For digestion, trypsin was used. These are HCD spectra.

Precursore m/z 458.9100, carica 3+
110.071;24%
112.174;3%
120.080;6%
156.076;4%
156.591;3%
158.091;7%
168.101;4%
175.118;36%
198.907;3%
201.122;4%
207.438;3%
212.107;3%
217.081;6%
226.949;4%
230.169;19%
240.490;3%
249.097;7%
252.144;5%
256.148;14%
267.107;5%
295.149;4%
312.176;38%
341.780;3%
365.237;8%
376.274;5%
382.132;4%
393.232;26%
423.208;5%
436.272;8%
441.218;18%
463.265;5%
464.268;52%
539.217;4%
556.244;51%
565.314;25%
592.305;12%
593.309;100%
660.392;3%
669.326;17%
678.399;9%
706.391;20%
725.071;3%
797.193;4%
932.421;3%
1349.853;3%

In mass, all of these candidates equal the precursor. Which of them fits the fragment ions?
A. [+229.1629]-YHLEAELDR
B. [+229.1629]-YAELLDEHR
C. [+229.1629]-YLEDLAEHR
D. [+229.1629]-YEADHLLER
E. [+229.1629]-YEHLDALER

Answer: B
Matched b and y ions: 2 for A, 10 for B, 5 for C, 4 for D and 2 for E.

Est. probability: 99%
Ions assigned:
110.071 Imm-H
156.591 y2++
158.091 y1-NH3
175.118 y1
212.107 y3-H2O++
230.169 tag ion
249.097 internal EH-H2O
267.107 internal EH
295.149 y2-NH3
312.176 y2
365.237 a1
382.132 internal DEH
393.232 b1
423.208 y3-H2O
436.272 a2
441.218 y3
464.268 b2
539.217 y4-NH3
556.244 y4
565.314 a3
593.309 b3
669.326 y5
678.399 a4
706.391 b4